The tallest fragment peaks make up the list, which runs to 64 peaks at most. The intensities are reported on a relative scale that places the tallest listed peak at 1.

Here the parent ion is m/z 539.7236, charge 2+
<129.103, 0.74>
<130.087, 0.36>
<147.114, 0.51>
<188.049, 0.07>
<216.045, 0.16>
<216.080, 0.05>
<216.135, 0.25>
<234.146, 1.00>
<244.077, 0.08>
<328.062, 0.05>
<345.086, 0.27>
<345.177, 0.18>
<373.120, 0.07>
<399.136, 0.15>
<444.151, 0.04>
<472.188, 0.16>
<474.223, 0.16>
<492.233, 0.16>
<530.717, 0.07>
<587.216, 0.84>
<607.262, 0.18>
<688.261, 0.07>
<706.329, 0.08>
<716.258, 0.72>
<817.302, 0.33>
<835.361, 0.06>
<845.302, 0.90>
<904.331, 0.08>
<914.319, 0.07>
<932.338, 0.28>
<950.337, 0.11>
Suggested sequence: M[Oxidation]NE[Dehydrated]VDEESK
Confidence in the match: toss-up, 50%
Other contenders: none
Measured neutral mass: 1077.433 Da
Annotation: [(234.146, "y2"), (845.302, "b7"), (587.216, "b5"), (129.103, "y1-H2O"), (716.258, "b6"), (147.114, "y1"), (130.087, "y1-NH3"), (817.302, "a7"), (932.338, "b8"), (216.135, "y2-H2O"), (345.177, "y3-H2O"), (607.262, "y5"), (472.188, "b4"), (492.233, "y4"), (474.223, "y4-H2O"), (706.329, "y6"), (244.077, "b2-H2O"), (914.319, "b8-H2O"), (530.717, "precursor-H2O++"), (688.261, "a6"), (373.120, "b3")]

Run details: The sample is from Arabidopsis thaliana. Sample conditions: strain: Col-0; genotype: wild type; material: seedlings (cotyledons); treatment: none (no lincomycin); time: 6 days after sowing; extract: soluble protein fraction. Proteins were digested with trypsin. For these measurements the instrument was Q Exactive.